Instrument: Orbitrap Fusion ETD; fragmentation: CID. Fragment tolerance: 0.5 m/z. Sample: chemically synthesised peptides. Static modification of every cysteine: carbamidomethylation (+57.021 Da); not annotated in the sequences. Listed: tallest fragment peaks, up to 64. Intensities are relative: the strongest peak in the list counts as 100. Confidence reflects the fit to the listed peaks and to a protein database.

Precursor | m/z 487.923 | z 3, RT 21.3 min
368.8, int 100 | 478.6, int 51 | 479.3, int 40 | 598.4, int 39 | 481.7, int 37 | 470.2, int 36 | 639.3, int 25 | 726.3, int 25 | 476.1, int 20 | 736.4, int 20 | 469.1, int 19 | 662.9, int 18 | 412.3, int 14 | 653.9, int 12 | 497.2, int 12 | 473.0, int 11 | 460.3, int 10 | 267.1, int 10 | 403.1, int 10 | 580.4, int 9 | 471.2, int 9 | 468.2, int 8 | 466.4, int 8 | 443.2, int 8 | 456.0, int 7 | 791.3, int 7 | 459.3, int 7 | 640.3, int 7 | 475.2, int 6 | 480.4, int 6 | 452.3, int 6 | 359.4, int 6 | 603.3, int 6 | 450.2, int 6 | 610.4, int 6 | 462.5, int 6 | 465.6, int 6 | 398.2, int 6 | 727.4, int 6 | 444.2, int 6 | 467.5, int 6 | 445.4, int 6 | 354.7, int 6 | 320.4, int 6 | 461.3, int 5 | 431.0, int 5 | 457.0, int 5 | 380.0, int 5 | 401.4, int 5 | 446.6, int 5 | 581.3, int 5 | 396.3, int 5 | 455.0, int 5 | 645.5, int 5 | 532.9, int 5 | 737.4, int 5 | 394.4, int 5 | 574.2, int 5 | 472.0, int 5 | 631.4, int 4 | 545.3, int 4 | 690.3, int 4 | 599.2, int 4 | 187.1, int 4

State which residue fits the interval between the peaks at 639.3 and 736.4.
The peaks are 97.1 apart, matching proline (P) with residue mass 97.1.

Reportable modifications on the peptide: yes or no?
No reportable modification.

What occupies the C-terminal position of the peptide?
It is histidine (H).

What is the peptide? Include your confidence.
{"HEMVTKPPVISSH": 0.99}

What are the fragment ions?
267.1 b2, 368.8 y7 2+, 398.2 b3, 403.1 b7-H2O 2+, 412.3 b7 2+, 443.2 y4, 479.3 b4-H2O, 480.4 b4-H2O isotope, 497.2 b4, 532.9 y10 2+, 598.4 y11 2+, 610.4 b11 2+, 639.3 y6, 640.3 y6 isotope, 653.9 b12 2+ or y12-H2O 2+, 662.9 y12 2+, 726.3 b6, 727.4 b6 isotope, 736.4 y7, 737.4 y7 isotope